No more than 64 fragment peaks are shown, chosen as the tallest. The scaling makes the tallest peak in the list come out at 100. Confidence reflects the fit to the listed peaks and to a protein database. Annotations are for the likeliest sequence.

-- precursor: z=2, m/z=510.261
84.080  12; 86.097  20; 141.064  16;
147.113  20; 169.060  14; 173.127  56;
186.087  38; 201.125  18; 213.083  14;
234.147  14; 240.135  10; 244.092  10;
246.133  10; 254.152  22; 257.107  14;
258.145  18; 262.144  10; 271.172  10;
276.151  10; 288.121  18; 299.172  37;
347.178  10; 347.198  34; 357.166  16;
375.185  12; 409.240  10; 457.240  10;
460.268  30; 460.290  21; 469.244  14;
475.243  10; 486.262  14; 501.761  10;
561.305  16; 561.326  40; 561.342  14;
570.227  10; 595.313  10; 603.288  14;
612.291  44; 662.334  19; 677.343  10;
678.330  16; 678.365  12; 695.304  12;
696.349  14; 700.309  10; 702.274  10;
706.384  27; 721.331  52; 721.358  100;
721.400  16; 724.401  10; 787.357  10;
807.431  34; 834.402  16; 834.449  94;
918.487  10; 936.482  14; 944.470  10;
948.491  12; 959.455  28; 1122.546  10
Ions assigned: 84.080 is immonium K-NH3; 86.097 is immonium L/I; 147.113 is y1; 169.060 is b2-NH3; 186.087 is b2; 258.145 is y2-H2O; 271.172 is a3; 276.151 is y2; 299.172 is b3; 347.198 is y3; 460.268 is y4; 561.326 is y5; 721.358 is y6; 834.449 is y7; 948.491 is y8
Putative peptide: ANLC[+57.0215]TLAEK - very high, 99%
Mods: carbamidomethylation on C4; Chemical formula: C42H74N12O15S; Share of listed intensity explained: 38%; Cleavages seen: 8 of 8; From protein: Tumor necrosis factor receptor superfamily member 6 (FAS, P25445); Protein positions: 301-309; Measured neutral mass: 1018.507 Da

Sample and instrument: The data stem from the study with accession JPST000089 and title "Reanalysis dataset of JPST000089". The sample under study is from Homo sapiens. Experimental condition: strain: TIG-120; material: dermal fibroblast cells. Proteolytic enzyme: trypsin. The experiment used TripleTOF 5600 as its mass spectrometer.